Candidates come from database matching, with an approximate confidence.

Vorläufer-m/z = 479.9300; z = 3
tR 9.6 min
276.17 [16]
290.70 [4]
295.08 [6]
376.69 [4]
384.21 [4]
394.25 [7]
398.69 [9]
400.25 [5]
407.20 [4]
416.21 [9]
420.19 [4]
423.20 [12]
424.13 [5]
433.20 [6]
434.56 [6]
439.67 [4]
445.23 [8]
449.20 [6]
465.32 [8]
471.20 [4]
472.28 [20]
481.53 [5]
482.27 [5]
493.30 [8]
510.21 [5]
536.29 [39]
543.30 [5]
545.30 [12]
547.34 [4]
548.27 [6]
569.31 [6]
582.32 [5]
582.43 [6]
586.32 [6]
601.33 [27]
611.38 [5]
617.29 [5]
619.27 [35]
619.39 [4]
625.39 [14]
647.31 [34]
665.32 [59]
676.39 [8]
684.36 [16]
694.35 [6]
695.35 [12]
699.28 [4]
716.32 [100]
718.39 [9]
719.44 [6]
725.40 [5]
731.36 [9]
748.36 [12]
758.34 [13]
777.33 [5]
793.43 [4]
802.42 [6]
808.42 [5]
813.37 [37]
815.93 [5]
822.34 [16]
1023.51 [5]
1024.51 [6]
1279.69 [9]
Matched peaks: y3 +EER (433.20), y5 +GE (619.27), y6 +P (716.32), y7 +P (813.37), y7²⁺ (407.20), y9 +PL (1023.51), b6 (625.39), y6-NH3 (699.28), y9 isotope (1024.51)
Suggested sequence: TKGKPLPPGEEER 0.90
Formula: C62H104N18O21; Backbone bonds with an ion: 5 of 12; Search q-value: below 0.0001; Neutral mass: 1436.768 Da; Residues whose order the peaks leave open: T1-K4, P5-L6, G9-E10, E11-R13

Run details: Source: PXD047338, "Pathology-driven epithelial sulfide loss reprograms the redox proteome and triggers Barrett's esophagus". In terms of species, the sample is from Homo sapiens. The sample: material: esophageal biopsy. For digestion, trypsin was used. Run on timsTOF Pro 2.